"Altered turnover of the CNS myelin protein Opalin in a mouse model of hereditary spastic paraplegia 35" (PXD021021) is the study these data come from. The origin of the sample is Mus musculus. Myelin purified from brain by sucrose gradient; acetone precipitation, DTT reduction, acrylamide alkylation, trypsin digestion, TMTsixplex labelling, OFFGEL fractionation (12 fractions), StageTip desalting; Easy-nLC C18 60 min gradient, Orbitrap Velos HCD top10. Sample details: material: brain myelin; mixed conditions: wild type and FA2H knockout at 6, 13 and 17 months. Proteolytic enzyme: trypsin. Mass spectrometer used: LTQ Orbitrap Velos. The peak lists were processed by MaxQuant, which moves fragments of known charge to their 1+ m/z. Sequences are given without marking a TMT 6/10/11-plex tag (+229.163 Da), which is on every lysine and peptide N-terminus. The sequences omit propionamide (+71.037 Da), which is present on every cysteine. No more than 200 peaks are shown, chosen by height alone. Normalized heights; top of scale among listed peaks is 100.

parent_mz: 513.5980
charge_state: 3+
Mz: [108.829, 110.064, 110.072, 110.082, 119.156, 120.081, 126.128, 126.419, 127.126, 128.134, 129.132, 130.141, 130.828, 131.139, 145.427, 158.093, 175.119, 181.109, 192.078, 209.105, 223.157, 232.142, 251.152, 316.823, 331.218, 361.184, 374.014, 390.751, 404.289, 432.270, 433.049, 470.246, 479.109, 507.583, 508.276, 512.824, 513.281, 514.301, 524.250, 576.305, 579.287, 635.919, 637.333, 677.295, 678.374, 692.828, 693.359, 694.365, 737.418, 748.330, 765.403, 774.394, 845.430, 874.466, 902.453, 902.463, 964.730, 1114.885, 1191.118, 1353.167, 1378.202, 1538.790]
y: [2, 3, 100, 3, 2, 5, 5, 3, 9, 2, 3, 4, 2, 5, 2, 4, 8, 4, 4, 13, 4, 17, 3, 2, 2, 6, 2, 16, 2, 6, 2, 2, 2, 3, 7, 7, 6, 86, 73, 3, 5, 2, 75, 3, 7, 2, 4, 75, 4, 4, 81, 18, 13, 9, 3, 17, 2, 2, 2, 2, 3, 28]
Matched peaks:
mz,ion
175.119,y1 +R
232.142,y2 +G
361.184,y3 +E
524.250,y4 +Y
637.333,y5 +I
774.394,y6 +H
845.430,y7 +A
331.218,b1 +T
432.270,b2 +T
694.365,b4 +FD
765.403,b5 +A
902.453,b6 +H
508.276,b7(2+) +I
158.093,y1-NH3
874.466,a6
1538.790,precursor
181.109,internal AH-CO
209.105,internal AH
223.157,internal HI-CO
251.152,internal HI
110.072,immonium H
120.081,immonium F
126.128,tag reporter
127.126,tag reporter
128.134,tag reporter
129.132,tag reporter
130.141,tag reporter
131.139,tag reporter
Suggested sequence: TTFDAHIYEGR
Confidence: secure
Modified residues: only the fixed ones
Formula: C66[13C]4H104N17[15N]O21
Theoretical neutral mass: 1537.7728 Da
Backbone bonds with an ion: 9 of 10
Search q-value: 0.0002
Protein: Protein kinase C delta type (Prkcd, P28867)
Protein positions: 57-67
Protein's organism: Mus musculus
Measured neutral mass: 1537.772 Da